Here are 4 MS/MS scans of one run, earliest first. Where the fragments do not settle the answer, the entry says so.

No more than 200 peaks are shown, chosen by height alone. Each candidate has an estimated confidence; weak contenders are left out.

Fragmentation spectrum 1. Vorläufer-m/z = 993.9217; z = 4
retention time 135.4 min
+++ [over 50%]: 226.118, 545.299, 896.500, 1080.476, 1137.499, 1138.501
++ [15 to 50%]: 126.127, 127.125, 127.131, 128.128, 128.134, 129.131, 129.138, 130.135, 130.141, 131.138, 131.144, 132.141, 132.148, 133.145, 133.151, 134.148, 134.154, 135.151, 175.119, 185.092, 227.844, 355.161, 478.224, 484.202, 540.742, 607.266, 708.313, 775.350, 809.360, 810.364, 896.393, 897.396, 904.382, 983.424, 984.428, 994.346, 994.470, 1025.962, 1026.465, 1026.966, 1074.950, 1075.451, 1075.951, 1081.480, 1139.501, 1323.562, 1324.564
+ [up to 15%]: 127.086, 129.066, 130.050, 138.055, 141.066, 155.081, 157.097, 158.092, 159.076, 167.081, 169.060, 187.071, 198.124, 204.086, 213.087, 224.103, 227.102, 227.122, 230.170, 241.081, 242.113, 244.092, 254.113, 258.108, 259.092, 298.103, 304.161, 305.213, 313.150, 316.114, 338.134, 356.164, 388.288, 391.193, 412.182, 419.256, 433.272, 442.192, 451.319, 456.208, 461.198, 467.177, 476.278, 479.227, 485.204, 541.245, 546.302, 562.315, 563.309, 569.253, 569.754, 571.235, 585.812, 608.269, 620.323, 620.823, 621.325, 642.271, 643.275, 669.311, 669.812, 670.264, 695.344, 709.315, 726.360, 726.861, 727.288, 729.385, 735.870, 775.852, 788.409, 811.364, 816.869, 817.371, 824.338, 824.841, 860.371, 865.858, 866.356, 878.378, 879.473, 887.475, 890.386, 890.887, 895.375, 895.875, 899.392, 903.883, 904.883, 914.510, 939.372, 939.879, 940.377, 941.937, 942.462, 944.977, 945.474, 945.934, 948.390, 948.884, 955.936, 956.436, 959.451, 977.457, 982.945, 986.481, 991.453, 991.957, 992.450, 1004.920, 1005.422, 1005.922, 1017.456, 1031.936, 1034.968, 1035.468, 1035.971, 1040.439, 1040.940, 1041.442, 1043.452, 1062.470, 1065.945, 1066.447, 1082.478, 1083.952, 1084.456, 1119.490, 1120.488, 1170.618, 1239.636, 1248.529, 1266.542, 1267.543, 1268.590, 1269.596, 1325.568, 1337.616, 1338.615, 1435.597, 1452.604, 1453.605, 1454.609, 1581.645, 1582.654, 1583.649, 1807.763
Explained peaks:
* 175.12 = y1 +R
* 304.16 = y2 +E
* 391.19 = y3 +S
* 478.22 = y4 +S
* 607.27 = y5 +E
* 708.31 = y6 +T
* 809.36 = y7 +T
* 896.39 = y8 +S
* 983.42 = y9 +S
* 1080.48 = y10 +P
* 540.74 = y10 2+
* 1137.50 = y11 +G
* 569.25 = y11 2+
* 1266.54 = y12 +E
* 1323.56 = y13 +G
* 1452.60 = y14 +E
* 1581.65 = y15 +E
* 903.88 = y17 2+ +PQ
* 419.26 = b1 +(tmtpro)-N
* 476.28 = b2 +G
* 643.28 = b3 +S(ph)
* 1268.59 = b9
* 1435.60 = b10 +S(ph)
* 824.34 = b12 2+ +PD
* 1004.92 = b15 2+ +TM(ox)L
* 1040.44 = b16 2+ +A
* 1083.95 = b17 2+ +S
* 158.09 = y1-NH3
* 461.20 = y4-NH3
* 878.38 = y8-H2O
* 1062.47 = y10-H2O
* 1119.49 = y11-H2O
* 1248.53 = y12-H2O
* 895.38 = y17-NH3 2+
* 545.30 = b3-H3PO4
* 729.39 = b5-H3PO4
* 1170.62 = b9-H3PO4
* 585.81 = b9-H3PO4 2+
* 1337.62 = b10-H3PO4
* 669.31 = b10-H3PO4 2+
* 775.35 = b12-H3PO4 2+
* 865.86 = b13-H2O 2+
* 899.39 = b14-H3PO4 2+
* 939.37 = b14-H2O 2+
* 955.94 = b15-H3PO4 2+
* 991.45 = b16-H3PO4 2+
* 1031.94 = b16-NH3 2+
* 1034.97 = b17-H3PO4 2+
* 1074.95 = b17-H2O 2+
* 1075.45 = b17-NH3 2+
* 127.09 = int(GP-CO)
* 141.07 = int(AS-H2O)
* 155.08 = int(GP)
* 157.10 = int(PS-CO)
* 159.08 = int(AS)
* 167.08 = int(PS-H2O)
* 169.06 = int(EG-H2O)
* 185.09 = int(PS)
* 187.07 = int(EG)
* 198.12 = int(PQ-CO)
* 213.09 = int(PD)
* 224.10 = int(GPS-H2O)
* 226.12 = int(PQ)
* 241.08 = int(EE-H2O)
* 242.11 = int(GPS)
* 244.09 = int(GEG)
* 258.11 = int(QE)
* 259.09 = int(EE)
* 298.10 = int(EEG-H2O)
* 313.15 = int(SPQ)
* 316.11 = int(EEG)
* 355.16 = int(PQE)
* 442.19 = int(SPQE)
* 484.20 = int(PQEE)
* 670.26 = int(PQEEGE)
* 305.21 = cleaved tag
* 126.13 = reporter
* 127.13 = reporter
* 127.13 = reporter
* 128.13 = reporter
* 128.13 = reporter
* 129.13 = reporter
* 129.14 = reporter
* 130.14 = reporter
* 130.14 = reporter
* 131.14 = reporter
* 131.14 = reporter
* 132.14 = reporter
* 132.15 = reporter
* 133.15 = reporter
* 133.15 = reporter
* 134.15 = reporter
* 134.15 = reporter
* 135.15 = reporter
* 227.12 = int(PQ) iso1
* 356.16 = int(PQE) iso1
* 479.23 = y4 iso1
* 485.20 = int(PQEE) iso1
* 541.25 = y10 2+ iso1
* 546.30 = b3-H3PO4 iso1
* 569.75 = y11 2+ iso1
* 608.27 = y5 iso1
* 669.81 = b10-H3PO4 2+ iso1
* 709.32 = y6 iso1
* 775.85 = b12-H3PO4 2+ iso1
* 810.36 = y7 iso1
* 811.36 = y7 iso2
* 824.84 = b12 2+ iso1
* 866.36 = b13-H2O 2+ iso1
* 895.88 = y17-NH3 2+ iso1
* 897.40 = y8 iso1
* 904.38 = y17 2+ iso1
* 904.88 = y17 2+ iso2
* 939.88 = b14-H2O 2+ iso1
* 940.38 = b14-H2O 2+ iso2
* 956.44 = b15-H3PO4 2+ iso1
* 984.43 = y9 iso1
* 991.96 = b16-H3PO4 2+ iso1
* 992.45 = b16-H3PO4 2+ iso2
* 1005.42 = b15 2+ iso1
* 1005.92 = b15 2+ iso2
* 1035.47 = b17-H3PO4 2+ iso1
* 1035.97 = b17-H3PO4 2+ iso2
* 1040.94 = b16 2+ iso1
* 1041.44 = b16 2+ iso2
* 1075.95 = b17-NH3 2+ iso1
* 1081.48 = y10 iso1
* 1082.48 = y10 iso2
* 1084.46 = b17 2+ iso1
* 1120.49 = y11-H2O iso1
* 1138.50 = y11 iso1
* 1139.50 = y11 iso2
* 1267.54 = y12 iso1
* 1269.60 = b9 iso1
* 1324.56 = y13 iso1
* 1325.57 = y13 iso2
* 1338.62 = b10-H3PO4 iso1
* 1453.61 = y14 iso1
* 1454.61 = y14 iso2
* 1582.65 = y15 iso1
* 1583.65 = y15 iso2
Possible peptides: {"(tmtpro)-NGS(ph)PSLGRDS(ph)PDTM(ox)LASPQEEGEGPSSTTESSER": 0.55, "(tmtpro)-NGS(ph)PS(ph)LGRDSPDTM(ox)LASPQEEGEGPSSTTESSER": 0.45}

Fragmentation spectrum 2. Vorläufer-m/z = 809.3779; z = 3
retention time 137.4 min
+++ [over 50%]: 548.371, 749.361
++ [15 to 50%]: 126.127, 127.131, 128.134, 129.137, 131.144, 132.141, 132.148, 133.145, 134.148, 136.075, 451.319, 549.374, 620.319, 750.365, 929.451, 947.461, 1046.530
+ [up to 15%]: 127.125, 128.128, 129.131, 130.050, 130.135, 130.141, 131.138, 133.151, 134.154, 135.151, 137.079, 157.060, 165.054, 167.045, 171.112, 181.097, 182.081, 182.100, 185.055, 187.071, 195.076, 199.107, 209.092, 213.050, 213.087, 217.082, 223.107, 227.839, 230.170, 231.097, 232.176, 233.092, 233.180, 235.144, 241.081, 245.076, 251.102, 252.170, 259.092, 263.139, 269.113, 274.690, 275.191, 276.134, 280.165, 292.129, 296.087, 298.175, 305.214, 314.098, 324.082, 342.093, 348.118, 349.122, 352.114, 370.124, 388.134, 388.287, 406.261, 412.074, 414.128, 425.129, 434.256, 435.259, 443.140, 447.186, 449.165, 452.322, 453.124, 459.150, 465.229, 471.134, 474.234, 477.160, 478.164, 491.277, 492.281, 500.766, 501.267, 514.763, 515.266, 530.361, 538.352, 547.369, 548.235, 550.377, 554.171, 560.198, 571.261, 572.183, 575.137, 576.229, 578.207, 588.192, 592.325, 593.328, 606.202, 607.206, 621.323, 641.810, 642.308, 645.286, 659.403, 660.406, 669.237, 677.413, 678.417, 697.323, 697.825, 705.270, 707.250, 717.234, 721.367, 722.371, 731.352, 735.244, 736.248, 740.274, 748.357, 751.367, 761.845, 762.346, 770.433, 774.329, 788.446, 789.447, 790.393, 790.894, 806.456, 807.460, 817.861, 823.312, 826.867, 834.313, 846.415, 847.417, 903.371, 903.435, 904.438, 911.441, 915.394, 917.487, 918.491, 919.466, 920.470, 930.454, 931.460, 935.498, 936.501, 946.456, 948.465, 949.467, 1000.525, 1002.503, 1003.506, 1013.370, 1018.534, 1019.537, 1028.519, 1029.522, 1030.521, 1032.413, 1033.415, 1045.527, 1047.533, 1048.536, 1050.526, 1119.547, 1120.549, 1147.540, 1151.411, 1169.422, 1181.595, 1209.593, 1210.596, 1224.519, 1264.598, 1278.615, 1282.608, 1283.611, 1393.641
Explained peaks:
* 451.32 = y1 +K(tmtpro)
* 548.37 = y2 +P
* 274.69 = y2 2+
* 677.41 = y3 +E
* 806.46 = y4 +E
* 935.50 = y5 +E
* 1050.53 = y6 +D
* 434.26 = b1 +(tmtpro)-E
* 491.28 = b2 +G
* 620.32 = b3 +E
* 749.36 = b4 +E
* 846.42 = b5 +P
* 947.46 = b6 +T
* 1046.53 = b7 +V
* 1209.59 = b8 +Y
* 530.36 = y2-H2O
* 659.40 = y3-H2O
* 788.45 = y4-H2O
* 917.49 = y5-H2O
* 1119.55 = y7-H3PO4
* 1282.61 = y8-H3PO4
* 641.81 = y8-H3PO4 2+
* 790.39 = y11-H3PO4 2+
* 731.35 = b4-H2O
* 929.45 = b6-H2O
* 1028.52 = b7-H2O
* 1278.62 = b9-H3PO4
* 1393.64 = b10-H3PO4
* 406.26 = a1
* 592.33 = a3
* 721.37 = a4
* 919.47 = a6
* 1018.53 = a7
* 1181.60 = a8
* 171.11 = int(PT-CO)
* 181.10 = int(PT-H2O)
* 187.07 = int(GE)
* 199.11 = int(PT)
* 217.08 = int(DE-CO)
* 231.10 = int(EE-CO)
* 235.14 = int(VY-CO)
* 241.08 = int(EE-H2O)
* 245.08 = int(DE)
* 259.09 = int(EE)
* 263.14 = int(VY)
* 280.17 = int(PTV-H2O)
* 298.18 = int(PTV)
* 370.12 = int(EEE-H2O)
* 388.13 = int(EEE)
* 412.07 = int(S(ph)DE)
* 575.14 = int(YS(ph)DE)
* 136.08 = imm(Y)
* 305.21 = cleaved tag
* 126.13 = reporter
* 127.13 = reporter
* 127.13 = reporter
* 128.13 = reporter
* 128.13 = reporter
* 129.13 = reporter
* 129.14 = reporter
* 130.14 = reporter
* 130.14 = reporter
* 131.14 = reporter
* 131.14 = reporter
* 132.14 = reporter
* 132.15 = reporter
* 133.15 = reporter
* 133.15 = reporter
* 134.15 = reporter
* 134.15 = reporter
* 135.15 = reporter
* 137.08 = imm(Y) iso1
* 182.10 = int(PT-H2O) iso1
* 275.19 = y2 2+ iso1
* 435.26 = b1 iso1
* 452.32 = y1 iso1
* 492.28 = b2 iso1
* 549.37 = y2 iso1
* 550.38 = y2 iso2
* 593.33 = a3 iso1
* 621.32 = b3 iso1
* 642.31 = y8-H3PO4 2+ iso1
* 660.41 = y3-H2O iso1
* 678.42 = y3 iso1
* 722.37 = a4 iso1
* 750.37 = b4 iso1
* 751.37 = b4 iso2
* 789.45 = y4-H2O iso1
* 790.89 = y11-H3PO4 2+ iso1
* 807.46 = y4 iso1
* 847.42 = b5 iso1
* 918.49 = y5-H2O iso1
* 920.47 = a6 iso1
* 930.45 = b6-H2O iso1
* 931.46 = b6-H2O iso2
* 936.50 = y5 iso1
* 948.47 = b6 iso1
* 949.47 = b6 iso2
* 1019.54 = a7 iso1
* 1029.52 = b7-H2O iso1
* 1030.52 = b7-H2O iso2
* 1047.53 = b7 iso1
* 1048.54 = b7 iso2
* 1120.55 = y7-H3PO4 iso1
* 1210.60 = b8 iso1
* 1283.61 = y8-H3PO4 iso1
Possible peptides: {"(tmtpro)-EGEEPTVYS(ph)DEEEPK(tmtpro)": 0.99}

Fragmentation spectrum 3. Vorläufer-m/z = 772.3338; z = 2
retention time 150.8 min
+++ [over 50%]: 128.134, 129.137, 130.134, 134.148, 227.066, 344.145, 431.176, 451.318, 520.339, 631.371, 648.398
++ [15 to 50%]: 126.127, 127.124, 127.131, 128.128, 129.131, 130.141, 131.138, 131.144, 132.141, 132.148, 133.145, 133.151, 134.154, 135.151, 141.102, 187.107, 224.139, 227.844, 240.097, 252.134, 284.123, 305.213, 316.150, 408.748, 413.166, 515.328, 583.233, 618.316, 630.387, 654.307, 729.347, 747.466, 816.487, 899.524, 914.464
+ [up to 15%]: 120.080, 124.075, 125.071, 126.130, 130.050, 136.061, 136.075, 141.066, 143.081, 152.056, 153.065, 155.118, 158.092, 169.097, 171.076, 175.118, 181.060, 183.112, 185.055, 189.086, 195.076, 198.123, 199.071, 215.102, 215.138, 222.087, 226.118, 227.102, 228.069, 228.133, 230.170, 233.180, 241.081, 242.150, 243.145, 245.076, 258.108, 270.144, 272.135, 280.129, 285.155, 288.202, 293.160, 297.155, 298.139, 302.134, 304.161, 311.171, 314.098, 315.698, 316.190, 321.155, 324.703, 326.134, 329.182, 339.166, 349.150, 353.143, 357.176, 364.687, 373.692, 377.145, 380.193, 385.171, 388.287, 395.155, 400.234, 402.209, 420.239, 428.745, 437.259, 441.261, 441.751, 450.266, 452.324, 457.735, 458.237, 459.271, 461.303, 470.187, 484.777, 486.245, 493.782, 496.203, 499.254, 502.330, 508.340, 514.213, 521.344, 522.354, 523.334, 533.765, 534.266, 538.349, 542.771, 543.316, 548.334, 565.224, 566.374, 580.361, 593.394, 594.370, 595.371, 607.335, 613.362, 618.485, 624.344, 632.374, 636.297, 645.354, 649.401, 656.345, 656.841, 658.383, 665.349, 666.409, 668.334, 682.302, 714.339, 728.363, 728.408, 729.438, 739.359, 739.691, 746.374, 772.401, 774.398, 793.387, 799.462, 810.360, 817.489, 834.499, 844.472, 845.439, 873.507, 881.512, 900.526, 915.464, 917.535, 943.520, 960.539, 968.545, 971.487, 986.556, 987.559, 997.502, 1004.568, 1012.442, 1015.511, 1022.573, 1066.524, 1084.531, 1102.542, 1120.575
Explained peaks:
* 451.32 = y1 +K(tmtpro)
* 618.32 = y2 +S(ph)
* 746.37 = y3 +Q
* 845.44 = y4 +V
* 1012.44 = y5 +S(ph)
* 245.08 = b2 +(ac)-SD
* 344.15 = b3 +V
* 431.18 = b4 +S
* 520.34 = y2-H3PO4
* 648.40 = y3-H3PO4
* 728.36 = y3-H2O
* 729.35 = y3-NH3
* 747.47 = y4-H3PO4
* 914.46 = y5-H3PO4
* 457.74 = y5-H3PO4 2+
* 1015.51 = y6-H3PO4
* 1102.54 = y7-H3PO4
* 227.07 = b2-H2O
* 326.13 = b3-H2O
* 413.17 = b4-H2O
* 514.21 = b5-H2O
* 316.15 = a3
* 169.10 = int(VS-H2O)
* 171.08 = int(ST-H2O)
* 187.11 = int(VS)
* 189.09 = int(ST)
* 215.10 = int(DV)
* 228.13 = int(VQ)
* 284.12 = int(DVS-H2O)
* 302.13 = int(DVS)
* 305.21 = cleaved tag
* 126.13 = reporter
* 126.13 = reporter
* 127.12 = reporter
* 127.13 = reporter
* 128.13 = reporter
* 128.13 = reporter
* 129.13 = reporter
* 129.14 = reporter
* 130.13 = reporter
* 130.14 = reporter
* 131.14 = reporter
* 131.14 = reporter
* 132.14 = reporter
* 132.15 = reporter
* 133.15 = reporter
* 133.15 = reporter
* 134.15 = reporter
* 134.15 = reporter
* 135.15 = reporter
* 228.07 = b2-H2O iso1
* 452.32 = y1 iso1
* 458.24 = y5-H3PO4 2+ iso1
* 521.34 = y2-H3PO4 iso1
* 649.40 = y3-H3PO4 iso1
* 915.46 = y5-H3PO4 iso1
Possible peptides: {"(ac)-SDVSTS(ph)VQS(ph)K(tmtpro)": 0.90, "(ac)-SDVS(ph)TSVQS(ph)K(tmtpro)": 0.05}

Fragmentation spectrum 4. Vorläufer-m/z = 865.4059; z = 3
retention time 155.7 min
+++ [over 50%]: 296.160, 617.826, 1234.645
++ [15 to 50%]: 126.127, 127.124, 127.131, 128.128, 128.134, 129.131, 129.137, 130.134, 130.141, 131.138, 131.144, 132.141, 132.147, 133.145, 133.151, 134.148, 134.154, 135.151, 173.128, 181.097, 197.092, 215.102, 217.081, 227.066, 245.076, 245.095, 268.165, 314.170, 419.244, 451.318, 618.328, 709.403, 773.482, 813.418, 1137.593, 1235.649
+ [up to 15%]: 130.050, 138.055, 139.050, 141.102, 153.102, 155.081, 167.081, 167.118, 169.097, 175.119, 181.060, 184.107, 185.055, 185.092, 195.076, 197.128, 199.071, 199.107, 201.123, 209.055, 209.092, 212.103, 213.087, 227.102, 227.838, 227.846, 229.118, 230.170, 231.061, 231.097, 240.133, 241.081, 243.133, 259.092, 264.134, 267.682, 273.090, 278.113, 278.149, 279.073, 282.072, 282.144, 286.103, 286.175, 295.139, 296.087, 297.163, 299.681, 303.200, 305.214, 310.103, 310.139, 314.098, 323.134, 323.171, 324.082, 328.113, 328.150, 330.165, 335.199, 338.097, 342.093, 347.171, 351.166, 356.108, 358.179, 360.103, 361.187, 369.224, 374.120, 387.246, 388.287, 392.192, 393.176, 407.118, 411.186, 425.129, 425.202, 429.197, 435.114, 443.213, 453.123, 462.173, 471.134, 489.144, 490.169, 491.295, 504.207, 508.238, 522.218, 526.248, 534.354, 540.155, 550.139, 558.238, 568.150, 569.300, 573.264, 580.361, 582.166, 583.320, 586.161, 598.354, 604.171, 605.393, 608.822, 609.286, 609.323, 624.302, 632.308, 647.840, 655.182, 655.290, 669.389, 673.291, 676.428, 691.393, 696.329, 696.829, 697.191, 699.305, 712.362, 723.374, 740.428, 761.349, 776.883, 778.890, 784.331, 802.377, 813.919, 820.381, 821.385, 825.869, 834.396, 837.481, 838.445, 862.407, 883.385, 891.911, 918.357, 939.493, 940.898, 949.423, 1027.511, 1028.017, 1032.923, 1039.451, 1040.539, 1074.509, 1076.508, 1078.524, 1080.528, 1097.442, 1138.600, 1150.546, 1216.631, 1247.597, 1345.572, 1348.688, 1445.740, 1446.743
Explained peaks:
* 451.32 = y1 +K(tmtpro)
* 580.36 = y2 +E
* 709.40 = y3 +E
* 838.45 = y4 +E
* 939.49 = y5 +T
* 1040.54 = y6 +T
* 1137.59 = y7 +P
* 569.30 = y7 2+
* 1234.65 = y8 +P
* 617.83 = y8 2+
* 1348.69 = y9 +N
* 1445.74 = y10 +P
* 723.37 = y10 2+
* 862.41 = y12 2+ +PT(ph)
* 1076.51 = y16 2+
* 215.10 = b2 +(ac)-AT
* 314.17 = b3 +V
* 443.21 = b4 +E
* 691.39 = y3-H2O
* 1216.63 = y8-H2O
* 608.82 = y8-H2O 2+
* 813.42 = y12-H3PO4 2+
* 1027.51 = y16-H3PO4 2+
* 197.09 = b2-H2O
* 296.16 = b3-H2O
* 425.20 = b4-H2O
* 286.18 = a3
* 173.13 = int(TV-CO)
* 181.10 = int(TP-H2O)
* 184.11 = int(PN-CO)
* 199.11 = int(TP)
* 201.12 = int(TV)
* 209.09 = int(EP-H2O)
* 212.10 = int(PN)
* 213.09 = int(ET-H2O)
* 227.10 = int(EP)
* 229.12 = int(VE)
* 231.10 = int(ET)
* 241.08 = int(EE-H2O)
* 259.09 = int(EE)
* 279.07 = int(PT(ph))
* 310.14 = int(PET-H2O)
* 328.15 = int(PET)
* 330.17 = int(TVE)
* 429.20 = int(PETT)
* 490.17 = int(PT(ph)PN)
* 526.25 = int(PETTP)
* 558.24 = int(PTTEE)
* 655.29 = int(PPTTEE)
* 305.21 = cleaved tag
* 126.13 = reporter
* 127.12 = reporter
* 127.13 = reporter
* 128.13 = reporter
* 128.13 = reporter
* 129.13 = reporter
* 129.14 = reporter
* 130.13 = reporter
* 130.14 = reporter
* 131.14 = reporter
* 131.14 = reporter
* 132.14 = reporter
* 132.15 = reporter
* 133.15 = reporter
* 133.15 = reporter
* 134.15 = reporter
* 134.15 = reporter
* 135.15 = reporter
* 297.16 = b3-H2O iso1
* 609.32 = y8-H2O 2+ iso1
* 618.33 = y8 2+ iso1
* 813.92 = y12-H3PO4 2+ iso1
* 1028.02 = y16-H3PO4 2+ iso1
* 1138.60 = y7 iso1
* 1235.65 = y8 iso1
* 1446.74 = y10 iso1
Possible peptides: {"(ac)-ATVEPETTPT(ph)PNPPTTEEEK(tmtpro)": 0.75, "(ac)-ATVEPETT(ph)PTPNPPTTEEEK(tmtpro)": 0.20}

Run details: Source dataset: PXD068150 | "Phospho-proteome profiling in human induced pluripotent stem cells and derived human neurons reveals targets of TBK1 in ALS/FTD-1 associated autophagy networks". Origin (species): Homo sapiens. Conditions of this sample: method: TMTpro 18-plex, Orbitrap HCD MS2. Proteolysis was carried out with trypsin. The experiment used HCD for fragmentation.